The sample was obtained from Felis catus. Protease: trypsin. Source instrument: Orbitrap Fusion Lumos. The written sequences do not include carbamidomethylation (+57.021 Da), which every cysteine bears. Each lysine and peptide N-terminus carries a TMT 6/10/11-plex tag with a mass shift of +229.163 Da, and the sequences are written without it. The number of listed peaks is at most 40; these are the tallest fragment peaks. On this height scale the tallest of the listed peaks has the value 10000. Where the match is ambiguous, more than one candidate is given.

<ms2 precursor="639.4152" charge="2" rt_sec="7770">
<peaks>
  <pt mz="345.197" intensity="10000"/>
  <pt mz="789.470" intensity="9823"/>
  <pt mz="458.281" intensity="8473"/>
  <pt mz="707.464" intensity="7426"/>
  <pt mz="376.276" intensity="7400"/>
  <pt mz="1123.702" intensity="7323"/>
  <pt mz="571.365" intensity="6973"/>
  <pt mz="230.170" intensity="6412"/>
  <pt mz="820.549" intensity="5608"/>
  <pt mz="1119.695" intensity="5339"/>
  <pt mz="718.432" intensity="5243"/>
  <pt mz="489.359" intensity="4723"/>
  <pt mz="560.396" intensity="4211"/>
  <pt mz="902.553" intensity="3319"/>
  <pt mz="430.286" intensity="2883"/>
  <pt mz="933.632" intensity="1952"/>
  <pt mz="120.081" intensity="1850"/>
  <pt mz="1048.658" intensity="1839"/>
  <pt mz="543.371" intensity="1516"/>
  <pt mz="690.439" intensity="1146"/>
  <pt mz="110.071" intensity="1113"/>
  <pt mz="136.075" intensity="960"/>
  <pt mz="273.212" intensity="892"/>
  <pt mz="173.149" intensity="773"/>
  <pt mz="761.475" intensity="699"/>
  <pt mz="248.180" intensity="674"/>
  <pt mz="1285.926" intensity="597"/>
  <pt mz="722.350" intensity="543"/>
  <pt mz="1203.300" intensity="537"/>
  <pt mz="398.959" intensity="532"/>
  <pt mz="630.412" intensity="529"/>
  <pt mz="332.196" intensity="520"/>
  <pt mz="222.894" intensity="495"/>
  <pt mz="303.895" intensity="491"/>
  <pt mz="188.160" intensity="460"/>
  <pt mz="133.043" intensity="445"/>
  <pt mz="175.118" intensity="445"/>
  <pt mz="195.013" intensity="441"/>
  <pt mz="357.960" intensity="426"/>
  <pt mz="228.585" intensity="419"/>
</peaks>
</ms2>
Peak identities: y(1) = 376.276, y(2) = 489.359, y(3) = 560.396, y(4) = 707.464, y(5) = 820.549, y(6) = 933.632, b(1) = 345.197, b(2) = 458.281, b(3) = 571.365, b(4) = 718.432, b(5) = 789.470, b(6) = 902.553, y(4)-NH3 = 690.439, a(2) = 430.286, a(3) = 543.371, a(5) = 761.475, parent-H2O++ = 630.412, int(IFA) = 332.196, imm F = 120.081, cleaved tag = 230.170
Putative IDs:
- DIIFAIK, 98%
Matched intensity: 79%; Cleavages seen: 6 of 6; Precursor neutral mass: 1276.816 Da